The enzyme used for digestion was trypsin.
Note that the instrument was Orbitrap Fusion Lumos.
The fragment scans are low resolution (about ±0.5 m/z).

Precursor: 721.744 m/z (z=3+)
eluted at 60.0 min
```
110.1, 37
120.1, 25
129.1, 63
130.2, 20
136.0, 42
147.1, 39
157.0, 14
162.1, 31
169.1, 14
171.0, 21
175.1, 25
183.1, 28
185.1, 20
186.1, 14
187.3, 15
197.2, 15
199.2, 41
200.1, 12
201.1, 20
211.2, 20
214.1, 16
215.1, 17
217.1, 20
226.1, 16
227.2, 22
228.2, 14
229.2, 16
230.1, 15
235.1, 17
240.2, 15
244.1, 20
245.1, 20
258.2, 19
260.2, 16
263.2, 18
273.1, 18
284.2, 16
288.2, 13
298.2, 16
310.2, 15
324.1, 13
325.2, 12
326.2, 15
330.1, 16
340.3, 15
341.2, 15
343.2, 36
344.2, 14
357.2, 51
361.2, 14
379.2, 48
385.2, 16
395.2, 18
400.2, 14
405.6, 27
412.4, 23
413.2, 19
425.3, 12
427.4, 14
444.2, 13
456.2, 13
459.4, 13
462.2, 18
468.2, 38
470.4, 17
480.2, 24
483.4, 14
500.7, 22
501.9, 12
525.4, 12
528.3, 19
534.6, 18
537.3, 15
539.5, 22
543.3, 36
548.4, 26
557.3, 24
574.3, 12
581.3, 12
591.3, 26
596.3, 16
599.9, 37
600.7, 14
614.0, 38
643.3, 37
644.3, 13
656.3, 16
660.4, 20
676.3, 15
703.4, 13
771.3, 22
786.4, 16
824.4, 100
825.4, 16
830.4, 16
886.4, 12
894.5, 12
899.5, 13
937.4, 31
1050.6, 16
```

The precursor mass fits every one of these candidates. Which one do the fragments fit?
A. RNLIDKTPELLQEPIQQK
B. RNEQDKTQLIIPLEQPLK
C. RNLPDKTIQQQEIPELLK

Answer: B
Matching the b and y ions to the spectrum gives 7 for A, 18 for B and 11 for C.

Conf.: confident
Marked peaks:
147.1 y1
260.2 y2
357.2 y3
824.4 y7
937.4 y8
1050.6 y9
136.0 b2++
400.2 b3
528.3 b4
643.3 b5
771.3 b6
500.7 b8++
557.3 b9++
614.0 b10++
468.2 y4-NH3
596.3 y5-H2O
129.1 a1 or y1-H2O
644.3 b5 isotope
825.4 y7 isotope